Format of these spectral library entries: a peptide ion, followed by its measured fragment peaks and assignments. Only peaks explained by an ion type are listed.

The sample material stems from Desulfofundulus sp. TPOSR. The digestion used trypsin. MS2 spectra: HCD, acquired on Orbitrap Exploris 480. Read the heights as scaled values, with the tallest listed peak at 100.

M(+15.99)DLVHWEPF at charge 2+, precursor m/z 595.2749
```text
102.06 [8] = immonium E
120.08 [12] = immonium F
166.09 [8] = y_1
263.07 [8] = b_2
263.14 [100] = y_2
376.16 [8] = b_3
453.19 [9] = int HWE
612.28 [16] = b_5
734.37 [8] = b_6-CH4SO
798.37 [14] = b_6
927.41 [31] = b_7
```
Confidence in the match: high, 99%

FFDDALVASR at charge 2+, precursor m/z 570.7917
```text
120.08 [100] = immonium F
175.12 [5] = y_1
267.15 [30] = a_2
295.15 [5] = b_2
333.19 [8] = y_3
432.26 [11] = y_4
545.34 [14] = y_5
616.38 [14] = y_6
731.41 [18] = y_7
846.44 [58] = y_8
948.45 [4] = b_9-H2O
```
Confidence in the match: high, 99%

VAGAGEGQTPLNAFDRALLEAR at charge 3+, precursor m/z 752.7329
```text
101.07 [8] = immonium Q
102.06 [15] = immonium E
120.08 [35] = immonium F
129.07 [9] = int AG
143.12 [31] = a_2
157.13 [16] = int AL-CO
171.11 [20] = b_2
175.12 [7] = y_1
185.13 [8] = int AL
187.07 [12] = int GE
199.18 [16] = int LL-CO
227.18 [10] = int LL
228.14 [30] = b_3
246.16 [16] = y_2
414.76 [8] = y_7++
581.33 [11] = y_10++
719.71 [8] = y_21+++
743.42 [71] = y_13++
793.94 [56] = y_14++
828.50 [11] = y_7
857.97 [21] = y_15++
858.47 [26] = y_15++ 13C
886.48 [100] = y_16++
951.02 [36] = y_17++
979.52 [91] = y_18++
1015.05 [30] = y_19++
1015.55 [43] = y_19++ 13C
1043.55 [44] = y_20++
1079.07 [11] = y_21++
```
Confidence in the match: high, 99%